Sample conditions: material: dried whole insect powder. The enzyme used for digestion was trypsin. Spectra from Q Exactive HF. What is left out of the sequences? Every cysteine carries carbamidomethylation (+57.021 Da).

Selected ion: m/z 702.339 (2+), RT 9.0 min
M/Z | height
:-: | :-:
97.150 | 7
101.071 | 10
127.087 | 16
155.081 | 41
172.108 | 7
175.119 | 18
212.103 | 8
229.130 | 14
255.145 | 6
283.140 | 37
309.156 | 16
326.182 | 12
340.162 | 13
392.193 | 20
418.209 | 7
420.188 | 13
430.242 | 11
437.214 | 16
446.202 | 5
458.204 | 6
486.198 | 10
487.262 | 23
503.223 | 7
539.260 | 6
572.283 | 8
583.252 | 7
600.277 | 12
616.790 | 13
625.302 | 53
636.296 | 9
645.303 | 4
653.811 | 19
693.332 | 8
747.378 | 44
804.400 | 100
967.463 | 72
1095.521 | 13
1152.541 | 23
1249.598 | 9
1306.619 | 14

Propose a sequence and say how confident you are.
PGPGQYGPYGPSAR [99%]

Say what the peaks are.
{"y1": 175.119, "y4": 430.242, "y5": 487.262, "y7": 747.378, "y8": 804.400, "y9": 967.463, "y10": 1095.521, "y11": 1152.541, "y12": 1249.598, "y12++": 625.302, "y13": 1306.619, "y13++": 653.811, "b2": 155.081, "b4": 309.156, "b5": 437.214, "b6": 600.277, "y2-NH3": 229.130, "y10-H2O++": 539.260, "y12-NH3++": 616.790, "y13-NH3++": 645.303, "b5-NH3": 420.188, "b6-NH3": 583.252, "a2": 127.087, "a6": 572.283, "p-H2O++": 693.332, "internal-GPG": 212.103, "internal-PGQ": 283.140, "internal-GPGQ": 340.162, "internal-PGQY": 446.202, "internal-PGQYG": 503.223, "Q immonium": 101.071}